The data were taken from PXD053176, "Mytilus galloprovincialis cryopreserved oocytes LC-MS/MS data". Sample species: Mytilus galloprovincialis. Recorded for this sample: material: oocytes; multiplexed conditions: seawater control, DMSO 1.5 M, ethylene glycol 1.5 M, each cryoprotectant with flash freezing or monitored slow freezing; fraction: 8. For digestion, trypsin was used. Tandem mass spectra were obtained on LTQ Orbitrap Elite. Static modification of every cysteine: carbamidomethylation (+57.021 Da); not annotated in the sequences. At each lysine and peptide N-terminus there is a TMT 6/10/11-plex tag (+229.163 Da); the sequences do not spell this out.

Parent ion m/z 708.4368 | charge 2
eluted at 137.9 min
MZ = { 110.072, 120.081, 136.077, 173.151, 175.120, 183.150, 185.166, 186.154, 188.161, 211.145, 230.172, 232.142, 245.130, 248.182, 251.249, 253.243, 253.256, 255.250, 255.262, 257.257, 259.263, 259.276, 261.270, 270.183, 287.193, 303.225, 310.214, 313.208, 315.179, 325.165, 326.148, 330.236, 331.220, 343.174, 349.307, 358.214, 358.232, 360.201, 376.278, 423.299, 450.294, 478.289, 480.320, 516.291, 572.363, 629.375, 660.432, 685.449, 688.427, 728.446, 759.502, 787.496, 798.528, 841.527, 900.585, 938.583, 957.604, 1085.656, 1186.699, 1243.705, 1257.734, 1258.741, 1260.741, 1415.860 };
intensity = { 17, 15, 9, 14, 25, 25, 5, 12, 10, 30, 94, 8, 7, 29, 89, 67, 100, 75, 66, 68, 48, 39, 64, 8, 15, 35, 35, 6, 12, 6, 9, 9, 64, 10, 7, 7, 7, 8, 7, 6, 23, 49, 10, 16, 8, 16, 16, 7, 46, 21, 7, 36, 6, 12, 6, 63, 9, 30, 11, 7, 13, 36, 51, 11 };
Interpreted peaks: {"175.120": "y1", "232.142": "y2", "360.201": "y3", "516.291": "y5", "629.375": "y6", "728.446": "y7", "841.527": "y8", "938.583": "y9", "1085.656": "y10", "331.220": "b1", "478.289": "b2", "688.427": "b4", "787.496": "b5", "900.585": "b6", "957.604": "b7", "343.174": "y3-NH3", "303.225": "a1", "450.294": "a2", "660.432": "a4", "759.502": "a5", "1415.860": "parent", "270.183": "int VIG", "310.214": "int PIV", "358.214": "int FPI", "423.299": "int PIVI", "480.320": "int PIVIG", "120.081": "immonium F", "230.172": "whole tag"}
Candidate sequences:
- TFPIVIGVQGR 99%
Molecular formula: C63[13C]4H111N16[15N]O16 | Monoisotopic mass: 1414.8499 Da | Mass error: +6.4 ppm | Share of listed intensity explained: 41% | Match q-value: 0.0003 | Residues whose order the peaks leave open: none